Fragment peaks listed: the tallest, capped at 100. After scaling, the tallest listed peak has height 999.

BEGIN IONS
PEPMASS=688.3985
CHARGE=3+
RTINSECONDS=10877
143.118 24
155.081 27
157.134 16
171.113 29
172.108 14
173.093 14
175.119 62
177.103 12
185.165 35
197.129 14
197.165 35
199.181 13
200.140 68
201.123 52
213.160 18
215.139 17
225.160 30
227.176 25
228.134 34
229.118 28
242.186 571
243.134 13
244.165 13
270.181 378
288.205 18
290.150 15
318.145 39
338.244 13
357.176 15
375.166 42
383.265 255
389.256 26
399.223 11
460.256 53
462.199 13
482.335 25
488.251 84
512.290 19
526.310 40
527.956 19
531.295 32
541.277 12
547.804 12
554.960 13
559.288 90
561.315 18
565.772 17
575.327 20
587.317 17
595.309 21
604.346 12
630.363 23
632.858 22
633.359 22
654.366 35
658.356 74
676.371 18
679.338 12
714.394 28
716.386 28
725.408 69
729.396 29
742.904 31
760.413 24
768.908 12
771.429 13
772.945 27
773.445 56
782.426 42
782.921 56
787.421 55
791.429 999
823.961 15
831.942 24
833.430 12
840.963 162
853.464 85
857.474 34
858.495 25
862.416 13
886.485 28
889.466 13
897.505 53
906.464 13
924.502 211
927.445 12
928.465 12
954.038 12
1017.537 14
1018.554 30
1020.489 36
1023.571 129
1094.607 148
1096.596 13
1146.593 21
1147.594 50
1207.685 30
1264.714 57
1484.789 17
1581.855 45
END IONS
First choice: unidentified

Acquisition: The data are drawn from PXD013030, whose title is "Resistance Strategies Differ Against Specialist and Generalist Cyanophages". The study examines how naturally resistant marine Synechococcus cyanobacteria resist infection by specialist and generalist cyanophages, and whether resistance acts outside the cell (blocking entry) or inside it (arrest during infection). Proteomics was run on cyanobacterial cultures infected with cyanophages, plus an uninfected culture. Conditions of this sample: organism: Synechococcus; treatment: cyanophage infection. Enzymatic digestion was performed using trypsin. The instrument in this experiment was Q Exactive; ions were fragmented by HCD.